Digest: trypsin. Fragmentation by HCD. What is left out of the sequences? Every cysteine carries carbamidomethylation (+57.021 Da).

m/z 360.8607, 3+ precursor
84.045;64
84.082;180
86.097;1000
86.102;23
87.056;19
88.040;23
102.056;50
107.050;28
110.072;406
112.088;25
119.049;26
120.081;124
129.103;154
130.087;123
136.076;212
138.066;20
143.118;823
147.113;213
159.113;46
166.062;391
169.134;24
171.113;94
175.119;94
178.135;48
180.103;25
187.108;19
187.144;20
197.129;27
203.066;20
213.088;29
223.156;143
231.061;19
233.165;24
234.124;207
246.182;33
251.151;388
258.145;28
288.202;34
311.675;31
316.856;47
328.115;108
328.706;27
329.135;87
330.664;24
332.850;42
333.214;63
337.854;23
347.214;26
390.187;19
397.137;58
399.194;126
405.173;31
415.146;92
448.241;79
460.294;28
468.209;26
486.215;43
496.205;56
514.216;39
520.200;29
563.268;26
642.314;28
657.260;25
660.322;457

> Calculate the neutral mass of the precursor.
Result 1079.560 Da; calc: (m/z − 1.00728) × 3.

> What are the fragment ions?
y1 +K at 147.113 | y2 +V at 246.182 | y3 +S at 333.214 | y4 +D at 448.241 | y5 +D at 563.268 | y6 +P at 660.322 | y6++ at 330.664 | y7++ +H at 399.194 | b2 +GL at 171.113 | y1-H2O at 129.103 | y1-NH3 at 130.087 | y6-H2O at 642.314 | y7-H2O++ at 390.187 | a2 at 143.118 | internal-SV-CO at 159.113 | internal-SV at 187.108 | internal-DS at 203.066 | internal-PD at 213.088 | internal-IH-CO at 223.156 | internal-DD at 231.061 | internal-IH at 251.151 | internal-PDD at 328.115 | internal-PDDS at 415.146 | internal-PDDSV at 514.216 | immonium K-NH3 at 84.082 | immonium L/I at 86.097 | immonium D at 88.040 | immonium H at 110.072

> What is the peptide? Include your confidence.
- GLIHPDDSVK - 99%

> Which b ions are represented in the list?
b2.

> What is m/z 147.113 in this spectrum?
m/z 147.113 represents y1, namely the last residue (K), charge 1+.

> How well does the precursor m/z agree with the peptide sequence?
Calculation gives m/z 360.8610, hence an error of -0.8 ppm.